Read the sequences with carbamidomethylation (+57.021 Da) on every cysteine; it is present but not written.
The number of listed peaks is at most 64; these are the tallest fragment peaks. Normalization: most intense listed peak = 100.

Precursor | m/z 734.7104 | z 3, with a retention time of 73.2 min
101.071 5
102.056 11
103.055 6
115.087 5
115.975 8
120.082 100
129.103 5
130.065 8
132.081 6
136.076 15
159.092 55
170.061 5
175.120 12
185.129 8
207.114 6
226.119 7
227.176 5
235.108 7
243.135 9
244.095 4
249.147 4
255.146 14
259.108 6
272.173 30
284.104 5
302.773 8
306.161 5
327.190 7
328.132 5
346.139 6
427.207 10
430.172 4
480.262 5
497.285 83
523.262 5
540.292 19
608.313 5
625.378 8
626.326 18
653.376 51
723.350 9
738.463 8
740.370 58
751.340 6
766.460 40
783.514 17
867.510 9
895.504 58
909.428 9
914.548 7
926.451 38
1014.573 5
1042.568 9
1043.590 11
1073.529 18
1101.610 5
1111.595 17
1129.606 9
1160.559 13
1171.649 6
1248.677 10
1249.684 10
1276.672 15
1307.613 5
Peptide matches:
* [+27.9949]-RNQLLLEFSFWNEPQPR (65%)
Observed mass: 2201.109 Da
Marked peaks:
101.071 5 Imm-Q
102.056 11 Imm-E
103.055 6 unassigned
115.087 5 unassigned
115.975 8 unassigned
120.082 100 Imm-F
129.103 5 unassigned
130.065 8 unassigned
132.081 6 unassigned
136.076 15 unassigned
159.092 55 Imm-W
170.061 5 unassigned
175.120 12 y1+
185.129 8 unassigned
207.114 6 int(FS-CO)
226.119 7 int(PQ)
227.176 5 int(LL)
235.108 7 int(FS)
243.135 9 int(LE)
244.095 4 int(NE)
249.147 4 y4++
255.146 14 y2-NH3+
259.108 6 unassigned
272.173 30 y2+
284.104 5 unassigned
302.773 8 unassigned
306.161 5 unassigned
327.190 7 b5++
328.132 5 unassigned
346.139 6 unassigned
427.207 10 b3+
430.172 4 int(WNE)
480.262 5 y4-NH3+
497.285 83 y4+
523.262 5 b4-NH3+
540.292 19 b4+
608.313 5 y5-H2O+
625.378 8 a5+
626.326 18 y5+
653.376 51 b5+
723.350 9 y6-NH3+
738.463 8 a6+
740.370 58 y6+
751.340 6 unassigned
766.460 40 b6+
783.514 17 unassigned
867.510 9 a7+
895.504 58 b7+
909.428 9 y7-NH3+
914.548 7 unassigned
926.451 38 y7+
1014.573 5 a8+
1042.568 9 b8+
1043.590 11 unassigned
1073.529 18 y8+
1101.610 5 a9+
1111.595 17 b9-H2O+
1129.606 9 b9+
1160.559 13 y9+
1171.649 6 unassigned
1248.677 10 a10+
1249.684 10 a10+ isotope
1276.672 15 b10+
1307.613 5 y10+

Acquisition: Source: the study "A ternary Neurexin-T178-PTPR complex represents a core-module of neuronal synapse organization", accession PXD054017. Species in the dataset: Mus musculus and Rattus norvegicus. Digest: trypsin. Peptide fragmentation: HCD.